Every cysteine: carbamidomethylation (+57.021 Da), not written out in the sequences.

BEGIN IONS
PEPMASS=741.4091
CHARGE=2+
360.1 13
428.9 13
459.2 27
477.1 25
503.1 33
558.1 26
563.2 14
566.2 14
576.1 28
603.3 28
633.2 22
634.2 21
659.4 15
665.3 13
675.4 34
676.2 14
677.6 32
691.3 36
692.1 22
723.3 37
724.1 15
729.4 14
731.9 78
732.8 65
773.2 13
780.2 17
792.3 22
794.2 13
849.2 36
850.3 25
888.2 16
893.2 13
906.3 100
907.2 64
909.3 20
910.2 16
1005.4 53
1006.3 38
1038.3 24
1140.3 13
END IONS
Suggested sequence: YLTVVGGTGAFLGAR, probability 99%
Modified residues: none; Precursor mass error: -0.1 ppm; Bond coverage: 8 of 14; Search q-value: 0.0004; Neutral mass: 1480.804 Da; Residues the ladder does not order: Y1-L2, T3-V4, F11-R15
Fragment annotation: 360.1 [b3-H2O]; 459.2 [b4-H2O]; 477.1 [b4]; 503.1 [y11²⁺]; 558.1 [b5-H2O]; 563.2 [y5]; 576.1 [b5]; 603.3 [y13²⁺]; 633.2 [b6]; 634.2 [y6]; 691.3 [y7]; 731.9 [prec-H2O²⁺]; 773.2 [b8-H2O]; 792.3 [y8]; 849.2 [y9]; 850.3 [y9 M+1]; 906.3 [y10]; 907.2 [y10 M+1]; 1005.4 [y11]; 1006.3 [y11 M+1]

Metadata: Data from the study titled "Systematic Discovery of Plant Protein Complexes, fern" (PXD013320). The sample material stems from Ceratopteris richardii. Sample details: run type: fraction series; material: frond extract; extract: native extract, size exclusion chromatography. The peptides result from digestion with trypsin. Mass spectrometer: Orbitrap Fusion. Fragments were measured at unit resolution, so match them within 0.5 m/z.